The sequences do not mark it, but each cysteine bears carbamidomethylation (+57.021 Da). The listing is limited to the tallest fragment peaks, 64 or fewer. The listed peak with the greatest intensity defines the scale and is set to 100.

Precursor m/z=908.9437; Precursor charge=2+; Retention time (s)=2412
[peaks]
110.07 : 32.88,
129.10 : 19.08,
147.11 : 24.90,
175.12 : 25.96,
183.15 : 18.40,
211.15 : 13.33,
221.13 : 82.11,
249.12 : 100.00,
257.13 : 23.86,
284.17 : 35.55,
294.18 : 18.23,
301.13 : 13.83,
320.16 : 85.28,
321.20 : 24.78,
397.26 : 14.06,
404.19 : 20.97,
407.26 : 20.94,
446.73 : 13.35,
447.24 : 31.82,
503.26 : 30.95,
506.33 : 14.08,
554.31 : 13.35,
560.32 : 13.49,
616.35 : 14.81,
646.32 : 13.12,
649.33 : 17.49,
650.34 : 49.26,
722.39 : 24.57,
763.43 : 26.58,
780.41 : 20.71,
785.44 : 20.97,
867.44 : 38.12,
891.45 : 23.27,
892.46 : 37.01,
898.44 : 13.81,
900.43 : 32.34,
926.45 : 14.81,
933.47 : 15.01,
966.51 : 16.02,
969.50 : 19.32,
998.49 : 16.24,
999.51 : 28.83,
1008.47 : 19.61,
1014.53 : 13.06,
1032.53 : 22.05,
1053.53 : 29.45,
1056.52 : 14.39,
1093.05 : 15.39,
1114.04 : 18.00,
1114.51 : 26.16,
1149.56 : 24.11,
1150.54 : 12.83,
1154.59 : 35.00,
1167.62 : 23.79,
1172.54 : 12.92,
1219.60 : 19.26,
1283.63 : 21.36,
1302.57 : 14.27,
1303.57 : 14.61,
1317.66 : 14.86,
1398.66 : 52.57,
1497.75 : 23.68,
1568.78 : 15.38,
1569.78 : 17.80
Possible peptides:
1) TFAVDETSVSGYIYHK 99%
Elemental formula: C83H121N19O27; Calculated mass: 1815.8679 Da; Share of listed intensity explained: 45%; From protein: Regulator of nonsense transcripts 1 (UPF1, A0AAA9T089); Protein's organism: Bos taurus; Neutral mass: 1815.873 Da; Residues whose order the peaks leave open: T1-F2, G11-Y12
Fragment assignments: y1 = 147.11 | y2 = 284.17 | y3 = 447.24 | y4 = 560.32 | y6 = 780.41 | y7 = 867.44 | y8 = 966.51 | y9 = 1053.53 | y10 = 1154.59 | y11 = 1283.63 | y12 = 1398.66 | y14 = 1568.78 | b2 = 249.12 | b3 = 320.16 | y1-H2O = 129.10 | a2 = 221.13 | prec-NH3 2+ = 900.43 | int YH = 301.13 | immonium H = 110.07 | y14 isotope = 1569.78

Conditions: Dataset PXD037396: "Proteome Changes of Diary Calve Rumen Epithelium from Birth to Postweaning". Sample source (organism): Bos taurus. Sample conditions: strain: Holstein; material: rumen epithelium. Digest: trypsin. How were the spectra acquired? On Q Exactive HF, using HCD.